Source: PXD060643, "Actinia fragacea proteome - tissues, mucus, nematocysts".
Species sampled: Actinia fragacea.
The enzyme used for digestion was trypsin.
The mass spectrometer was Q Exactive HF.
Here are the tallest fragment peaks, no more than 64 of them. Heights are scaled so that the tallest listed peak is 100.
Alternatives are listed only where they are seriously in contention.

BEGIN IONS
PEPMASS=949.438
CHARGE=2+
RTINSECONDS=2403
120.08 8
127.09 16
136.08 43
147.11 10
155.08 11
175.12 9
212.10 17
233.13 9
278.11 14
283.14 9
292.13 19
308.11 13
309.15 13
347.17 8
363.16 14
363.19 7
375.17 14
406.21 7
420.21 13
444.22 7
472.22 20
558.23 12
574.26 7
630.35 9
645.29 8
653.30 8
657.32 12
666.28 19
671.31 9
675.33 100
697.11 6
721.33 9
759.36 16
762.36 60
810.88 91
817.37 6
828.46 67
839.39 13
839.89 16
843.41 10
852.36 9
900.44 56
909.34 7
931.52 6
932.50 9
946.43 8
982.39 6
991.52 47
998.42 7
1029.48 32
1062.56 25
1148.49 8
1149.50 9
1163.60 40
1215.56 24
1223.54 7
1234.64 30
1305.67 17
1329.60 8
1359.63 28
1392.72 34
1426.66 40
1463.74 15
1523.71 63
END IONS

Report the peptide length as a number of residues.
19 amino acid residues.

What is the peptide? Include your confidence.
1. YGGPPPNWEGPAPGTGSEK	almost certain

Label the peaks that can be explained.
127.09	int GP-28
136.08	immonium Y
147.11	y1
155.08	int GP
212.10	int PN
278.11	b3
309.15	int PPN
347.17	a4
363.19	y3
375.17	b4
406.21	int PPPN
420.21	y4
444.22	a5
472.22	b5
657.32	y7-18
666.28	b7-17
675.33	y7
721.33	int PPPNWE
762.36	y15^2+
810.88	y16^2+
839.39	y17^2+
839.89	y17^2+ 13C
843.41	y9
852.36	b8-17
900.44	y10
998.42	b9
1029.48	y11
1215.56	y12
1223.54	b12
1329.60	y13
1426.66	y14
1523.71	y15

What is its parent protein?
Heterogeneous nuclear ribonucleoprotein R-like (LOC116302305, A0A6P8IKW7, Actinia tenebrosa), residues 133 to 151.

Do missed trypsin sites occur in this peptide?
The peptide contains none.

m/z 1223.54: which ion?
The annotation at m/z 1223.54 is b12, which stands for the first 12 residues (YGGPPPNWEGPA), charge 1+.

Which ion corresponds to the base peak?
That peak, m/z 675.33, is y7: the last 7 residues (PGTGSEK), charge 1+.